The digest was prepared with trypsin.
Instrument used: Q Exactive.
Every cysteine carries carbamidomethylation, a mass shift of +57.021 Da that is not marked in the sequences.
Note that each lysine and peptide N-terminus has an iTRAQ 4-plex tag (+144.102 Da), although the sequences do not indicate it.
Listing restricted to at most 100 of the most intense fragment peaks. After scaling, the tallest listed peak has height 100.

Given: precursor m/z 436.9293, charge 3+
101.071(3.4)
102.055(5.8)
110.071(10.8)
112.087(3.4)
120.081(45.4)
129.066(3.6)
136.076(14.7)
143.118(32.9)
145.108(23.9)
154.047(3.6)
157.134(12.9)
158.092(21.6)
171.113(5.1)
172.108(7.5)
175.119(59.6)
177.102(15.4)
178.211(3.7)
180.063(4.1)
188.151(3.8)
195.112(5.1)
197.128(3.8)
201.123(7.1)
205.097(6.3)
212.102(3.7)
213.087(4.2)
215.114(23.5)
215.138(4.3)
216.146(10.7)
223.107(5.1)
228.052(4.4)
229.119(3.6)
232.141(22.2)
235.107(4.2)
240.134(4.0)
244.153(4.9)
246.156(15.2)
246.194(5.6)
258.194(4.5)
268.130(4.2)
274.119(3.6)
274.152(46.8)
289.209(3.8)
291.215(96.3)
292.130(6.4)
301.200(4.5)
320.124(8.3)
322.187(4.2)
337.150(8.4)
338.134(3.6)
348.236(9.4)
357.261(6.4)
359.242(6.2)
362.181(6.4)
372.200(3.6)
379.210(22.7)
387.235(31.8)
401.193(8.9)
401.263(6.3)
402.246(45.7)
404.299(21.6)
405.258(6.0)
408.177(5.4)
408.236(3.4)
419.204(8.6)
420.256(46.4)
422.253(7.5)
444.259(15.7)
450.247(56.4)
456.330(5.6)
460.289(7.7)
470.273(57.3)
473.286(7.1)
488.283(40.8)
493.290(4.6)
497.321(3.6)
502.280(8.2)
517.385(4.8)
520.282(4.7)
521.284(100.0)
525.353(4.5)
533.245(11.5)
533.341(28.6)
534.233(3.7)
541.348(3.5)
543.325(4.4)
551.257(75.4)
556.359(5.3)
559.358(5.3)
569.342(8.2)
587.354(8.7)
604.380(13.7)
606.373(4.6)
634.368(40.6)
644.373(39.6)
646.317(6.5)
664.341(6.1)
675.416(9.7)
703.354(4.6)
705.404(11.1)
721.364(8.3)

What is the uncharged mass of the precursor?
Neutral mass: 1307.766 Da; formula: (m/z − 1.00728) × 3.

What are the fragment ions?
{"y1": 291.22, "y2": 420.26, "y3": 533.34, "y4": 604.38, "y5": 675.42, "b1": 216.15, "b2": 379.21, "b3": 450.25, "b4": 521.28, "b5": 634.37, "b6": 705.40, "y2-H2O": 402.25, "y4-NH3": 587.35, "a1": 188.15, "a3": 422.25, "a4": 493.29, "a5": 606.37, "immonium E": 102.06, "immonium Y": 136.08, "cleaved tag": 145.11}

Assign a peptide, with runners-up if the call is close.
* AYAALAALEK (confident, 99%)